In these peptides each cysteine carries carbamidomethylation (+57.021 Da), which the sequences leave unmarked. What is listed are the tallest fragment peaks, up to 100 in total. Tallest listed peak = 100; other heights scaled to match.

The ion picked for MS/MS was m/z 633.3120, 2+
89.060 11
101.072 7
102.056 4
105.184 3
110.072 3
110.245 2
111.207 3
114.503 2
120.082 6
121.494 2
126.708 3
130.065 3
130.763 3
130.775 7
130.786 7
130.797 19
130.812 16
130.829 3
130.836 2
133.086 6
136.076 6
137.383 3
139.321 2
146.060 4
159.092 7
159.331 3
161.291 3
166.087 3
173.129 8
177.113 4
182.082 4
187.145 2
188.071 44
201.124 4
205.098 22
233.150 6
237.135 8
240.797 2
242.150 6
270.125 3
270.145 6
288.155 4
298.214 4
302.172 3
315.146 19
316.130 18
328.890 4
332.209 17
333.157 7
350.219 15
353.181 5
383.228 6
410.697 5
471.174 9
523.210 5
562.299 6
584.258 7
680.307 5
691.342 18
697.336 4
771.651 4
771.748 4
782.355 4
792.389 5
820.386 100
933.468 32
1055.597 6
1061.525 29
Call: HVLPDEELQW, 99%
Modifications: none; Formula: C58H84N14O18; Intensity explained: 56%; From protein: Sigma non-opioid intracellular receptor 1 (SIGMAR1, Q99720); Organism: Homo sapiens; Neutral mass: 1264.609 Da; Order taken from the database: H1-V2, P4-D5
Interpreted peaks:
mz,ion
101.072,Q immonium
102.056,E immonium
110.072,H immonium
159.092,W immonium
205.098,y1
237.135,b2
242.150,int LQ
315.146,y2-H2O
316.130,y2-NH3
332.209,b3-H2O
333.157,y2
350.219,b3
410.697,b7²⁺
471.174,int PDEE
562.299,b5
584.258,int PDEEL
691.342,b6
792.389,a7
820.386,b7
933.468,b8
1061.525,b9

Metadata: Sample origin: Homo sapiens. Sample details: strain: Fibro-iPSC; material: cells; treatment: interferon gamma; dose: 40 ng/mL; time: 72 hours; extract: MHC class I immunoprecipitation (W6/32). Data were acquired on peptides that had not been treated with a protease. These spectra were measured on Q Exactive HF.